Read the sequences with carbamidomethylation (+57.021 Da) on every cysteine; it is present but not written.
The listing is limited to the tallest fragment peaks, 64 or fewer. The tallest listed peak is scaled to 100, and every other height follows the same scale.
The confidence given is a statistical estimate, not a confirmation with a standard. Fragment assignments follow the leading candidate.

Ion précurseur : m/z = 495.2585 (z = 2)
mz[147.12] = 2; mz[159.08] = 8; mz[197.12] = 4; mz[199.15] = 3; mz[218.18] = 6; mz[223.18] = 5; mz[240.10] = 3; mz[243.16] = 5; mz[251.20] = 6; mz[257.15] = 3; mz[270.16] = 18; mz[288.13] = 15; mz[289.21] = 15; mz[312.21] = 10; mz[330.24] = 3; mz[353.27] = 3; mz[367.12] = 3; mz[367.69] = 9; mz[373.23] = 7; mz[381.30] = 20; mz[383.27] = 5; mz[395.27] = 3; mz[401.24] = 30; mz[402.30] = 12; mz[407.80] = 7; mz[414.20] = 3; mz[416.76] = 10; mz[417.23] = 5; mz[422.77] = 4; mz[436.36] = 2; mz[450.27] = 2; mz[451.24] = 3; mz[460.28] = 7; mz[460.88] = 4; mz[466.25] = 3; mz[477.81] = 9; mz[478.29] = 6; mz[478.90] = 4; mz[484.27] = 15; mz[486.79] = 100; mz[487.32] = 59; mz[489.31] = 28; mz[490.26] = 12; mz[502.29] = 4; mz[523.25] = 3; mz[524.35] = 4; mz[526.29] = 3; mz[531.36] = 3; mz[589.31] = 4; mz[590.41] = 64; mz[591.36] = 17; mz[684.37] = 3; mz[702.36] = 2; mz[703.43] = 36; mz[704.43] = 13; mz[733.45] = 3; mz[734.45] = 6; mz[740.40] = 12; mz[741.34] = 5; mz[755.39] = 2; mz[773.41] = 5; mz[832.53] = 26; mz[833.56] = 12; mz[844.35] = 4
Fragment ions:
147.12 → y1 +K
218.18 → y2 +A
460.28 → y4 +LE
589.31 → y5 +E
773.41 → y7 +LA
401.24 → b4
199.15 → b2-H2O
312.21 → b3-H2O
383.27 → b4-H2O
Top hit: SELAELEAK, probability 95%
Formula: C42H72N10O17
Calculated mass: 988.5077 Da
Mass error: -5.3 ppm
Backbone bonds with an ion: 5 of 8
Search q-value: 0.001
Observed mass: 988.502 Da
Stretches of unproven order: S1-E2, L3-A4, L6-E7

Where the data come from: The sample is from Prymnesium parvum. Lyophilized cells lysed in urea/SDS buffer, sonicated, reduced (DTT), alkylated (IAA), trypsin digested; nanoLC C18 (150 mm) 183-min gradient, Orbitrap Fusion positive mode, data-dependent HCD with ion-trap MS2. The sample: strain: 12B1; material: lyophilized cell pellet; extract: tryptic peptides (urea/SDS lysate). The digestion used trypsin. Instrument: Orbitrap Fusion (fragmentation by CID). Low-resolution MS/MS; allow 0.5 m/z on fragment masses.